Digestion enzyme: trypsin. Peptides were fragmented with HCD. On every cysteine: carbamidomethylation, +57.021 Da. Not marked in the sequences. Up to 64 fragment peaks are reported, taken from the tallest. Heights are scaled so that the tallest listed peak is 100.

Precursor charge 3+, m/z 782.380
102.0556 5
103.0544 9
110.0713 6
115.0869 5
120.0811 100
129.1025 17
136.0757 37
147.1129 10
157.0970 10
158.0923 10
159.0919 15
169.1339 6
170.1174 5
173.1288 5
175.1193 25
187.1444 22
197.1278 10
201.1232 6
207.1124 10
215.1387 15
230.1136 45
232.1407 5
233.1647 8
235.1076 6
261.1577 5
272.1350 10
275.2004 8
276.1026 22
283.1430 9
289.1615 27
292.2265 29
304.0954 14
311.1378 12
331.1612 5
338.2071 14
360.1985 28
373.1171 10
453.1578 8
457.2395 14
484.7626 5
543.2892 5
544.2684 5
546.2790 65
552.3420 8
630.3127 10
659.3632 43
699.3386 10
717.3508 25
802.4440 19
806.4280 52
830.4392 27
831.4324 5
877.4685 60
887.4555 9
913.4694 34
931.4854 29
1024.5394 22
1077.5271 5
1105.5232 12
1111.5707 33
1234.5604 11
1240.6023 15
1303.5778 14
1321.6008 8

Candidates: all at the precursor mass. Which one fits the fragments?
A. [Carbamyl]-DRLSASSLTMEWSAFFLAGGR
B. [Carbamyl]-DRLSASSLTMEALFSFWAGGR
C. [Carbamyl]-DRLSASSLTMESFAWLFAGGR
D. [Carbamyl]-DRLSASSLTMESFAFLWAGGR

D; [Carbamyl]-DRLSASSLTMESFAFLWAGGR.

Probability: 0.99
Explained peaks:
102.06	immonium E
120.08	immonium F
158.09	y(1)-17
159.09	immonium W
173.13	internal LS-28
175.12	y(1)
187.14	internal LT-28
197.13	internal LT-18
201.12	internal LS
207.11	internal SF-28
215.14	internal LT
232.14	y(2)
233.16	internal FL-28
235.11	internal SF
261.16	internal FL
272.14	y(3)-17
289.16	y(3)
360.20	y(4)
544.27	b(10)-18^2
546.28	y(5)
659.36	y(6)
806.43	y(7)
877.47	y(8)
1024.54	y(9)
1105.52	b(10)
1111.57	y(10)
1234.56	b(11)
1240.60	y(11)
1303.58	b(12)-18
1321.60	b(12)